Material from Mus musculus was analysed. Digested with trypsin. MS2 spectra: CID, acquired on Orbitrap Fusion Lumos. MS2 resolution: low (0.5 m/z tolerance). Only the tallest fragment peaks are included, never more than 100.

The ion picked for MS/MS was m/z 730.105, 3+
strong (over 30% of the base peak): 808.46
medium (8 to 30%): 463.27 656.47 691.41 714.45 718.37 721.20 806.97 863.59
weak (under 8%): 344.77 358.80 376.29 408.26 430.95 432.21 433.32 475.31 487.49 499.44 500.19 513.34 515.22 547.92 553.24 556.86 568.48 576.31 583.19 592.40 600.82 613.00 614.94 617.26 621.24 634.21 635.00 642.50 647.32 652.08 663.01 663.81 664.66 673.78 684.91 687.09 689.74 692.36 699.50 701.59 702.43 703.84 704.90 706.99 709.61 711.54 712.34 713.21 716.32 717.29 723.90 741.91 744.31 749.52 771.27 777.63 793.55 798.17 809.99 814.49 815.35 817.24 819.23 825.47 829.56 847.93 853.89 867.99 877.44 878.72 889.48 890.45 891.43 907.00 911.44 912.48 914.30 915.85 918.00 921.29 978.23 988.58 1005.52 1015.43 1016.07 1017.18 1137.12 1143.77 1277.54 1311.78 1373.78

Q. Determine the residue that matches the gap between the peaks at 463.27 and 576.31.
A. The step is 113.04; leucine or isoleucine (L/I) has residue mass 113.08 and matches it.

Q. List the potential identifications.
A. [TMT6plex]-K[TMT6plex]EVPLSAQWDISK[TMT6plex]
Confidence in the match: almost certain

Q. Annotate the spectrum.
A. 358.80 b2^2+, 376.29 y1, 408.26 b3^2+, 463.27 y2, 513.34 b5^2+, 556.86 b6^2+, 576.31 y3, 592.40 b7^2+, 656.47 b8^2+, 691.41 y4, 692.36 y4 M+1, 749.52 b9^2+, 806.97 b10^2+, 863.59 b11^2+, 877.44 y5, 907.00 b12^2+

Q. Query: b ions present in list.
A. b2, b3, b5, b6, b7, b8, b9, b10, b11 and b12.

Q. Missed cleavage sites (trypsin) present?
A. missed=1; after K1.